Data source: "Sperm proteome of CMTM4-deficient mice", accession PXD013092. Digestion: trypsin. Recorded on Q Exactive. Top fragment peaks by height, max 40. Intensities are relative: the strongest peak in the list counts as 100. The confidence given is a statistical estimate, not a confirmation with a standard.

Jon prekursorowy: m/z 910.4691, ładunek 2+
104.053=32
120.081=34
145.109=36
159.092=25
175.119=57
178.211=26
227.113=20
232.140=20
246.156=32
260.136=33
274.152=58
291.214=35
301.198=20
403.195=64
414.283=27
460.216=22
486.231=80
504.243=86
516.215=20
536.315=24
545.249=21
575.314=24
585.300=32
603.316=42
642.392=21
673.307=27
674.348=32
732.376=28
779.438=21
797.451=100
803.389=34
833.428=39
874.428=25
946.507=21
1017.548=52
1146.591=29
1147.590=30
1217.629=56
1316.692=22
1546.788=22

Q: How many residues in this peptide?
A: Number of residues: 16.

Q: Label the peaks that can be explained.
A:
175.119: y1
232.140: y2
732.376: y7
833.428: y8
946.507: y9
1017.548: y10
1146.591: y11
1217.629: y12
1316.692: y13
1546.788: y15
274.152: b1
403.195: b2
504.243: b3
603.316: b4
674.348: b5
803.389: b6
874.428: b7
545.249: y5-17
486.231: b3-18
585.300: b4-18
246.156: a1
575.314: a4
159.092: immonium W
145.109: whole tag
1147.590: y11 13C

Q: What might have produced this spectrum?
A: [iTRAQ4plex]-EETVAEAITGLGWSGR
Confidence: 0.99
Other candidates: none found